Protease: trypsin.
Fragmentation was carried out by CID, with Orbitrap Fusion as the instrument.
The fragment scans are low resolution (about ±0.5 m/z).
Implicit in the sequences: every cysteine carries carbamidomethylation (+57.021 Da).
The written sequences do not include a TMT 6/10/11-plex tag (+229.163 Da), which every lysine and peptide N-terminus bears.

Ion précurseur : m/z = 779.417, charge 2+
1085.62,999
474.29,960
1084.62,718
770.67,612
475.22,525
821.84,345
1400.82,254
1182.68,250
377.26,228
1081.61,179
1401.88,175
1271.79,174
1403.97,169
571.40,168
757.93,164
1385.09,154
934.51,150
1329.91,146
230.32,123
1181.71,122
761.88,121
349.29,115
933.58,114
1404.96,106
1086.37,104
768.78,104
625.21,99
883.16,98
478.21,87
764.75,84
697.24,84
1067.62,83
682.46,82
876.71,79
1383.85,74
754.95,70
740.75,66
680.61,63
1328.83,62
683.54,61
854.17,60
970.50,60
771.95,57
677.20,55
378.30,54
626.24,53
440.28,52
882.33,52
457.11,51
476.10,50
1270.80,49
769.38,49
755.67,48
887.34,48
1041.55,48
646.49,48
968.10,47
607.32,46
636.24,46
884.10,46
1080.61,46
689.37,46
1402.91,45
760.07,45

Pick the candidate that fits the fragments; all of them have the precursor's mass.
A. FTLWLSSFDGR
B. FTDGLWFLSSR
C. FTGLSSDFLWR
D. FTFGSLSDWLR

Selected: D, FTFGSLSDWLR. Count the b and y ions that match: 5 for A, 6 for B, 7 for C and 14 for D.

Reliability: secure, 99%
Labelled peaks: 349.29 a1; 377.26 b1; 378.30 b1 iso1; 474.29 y3; 478.21 b2; 571.40 y4-18; 607.32 b3-18; 682.46 b4; 769.38 b5; 770.67 parent-18^2; 933.58 y8; 1080.61 y9; 1084.62 b8; 1181.71 y10; 1270.80 b9; 1383.85 b10